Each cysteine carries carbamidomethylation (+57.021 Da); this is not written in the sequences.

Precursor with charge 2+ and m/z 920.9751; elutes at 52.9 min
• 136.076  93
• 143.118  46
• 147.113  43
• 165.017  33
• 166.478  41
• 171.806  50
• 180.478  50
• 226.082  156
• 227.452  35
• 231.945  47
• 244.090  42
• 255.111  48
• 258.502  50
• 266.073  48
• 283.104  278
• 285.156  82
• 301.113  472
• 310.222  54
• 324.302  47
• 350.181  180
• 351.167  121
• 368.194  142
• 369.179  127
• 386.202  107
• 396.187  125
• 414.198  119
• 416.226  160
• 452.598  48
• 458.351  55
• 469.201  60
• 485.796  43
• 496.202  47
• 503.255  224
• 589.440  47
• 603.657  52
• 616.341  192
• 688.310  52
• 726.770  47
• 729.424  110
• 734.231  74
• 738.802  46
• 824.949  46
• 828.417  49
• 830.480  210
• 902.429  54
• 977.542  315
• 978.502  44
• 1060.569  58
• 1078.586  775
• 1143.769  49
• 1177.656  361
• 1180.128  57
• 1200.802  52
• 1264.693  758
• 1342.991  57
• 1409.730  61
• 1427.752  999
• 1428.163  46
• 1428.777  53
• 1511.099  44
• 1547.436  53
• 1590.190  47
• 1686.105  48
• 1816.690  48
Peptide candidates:
- ENGIYSVTFTLLSGPSR | 0.99
Mods: none | Precursor mass error: -0.6 ppm | Explained intensity: 70%
What each peak is: 136.076: Y immonium, 226.082: b2-18, 244.090: b2, 283.104: b3-18, 285.156: internal NGI, 301.113: b3, 386.202: a4, 396.187: b4-18, 414.198: b4, 416.226: y4, 503.255: y5, 616.341: y6, 729.424: y7, 830.480: y8, 977.542: y9, 1060.569: y10-18, 1078.586: y10, 1177.656: y11, 1264.693: y12, 1409.730: y13-18, 1427.752: y13

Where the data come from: Conditions of this sample: run type: standard. The experiment used HCD for fragmentation. Origin: chemical peptide synthesis.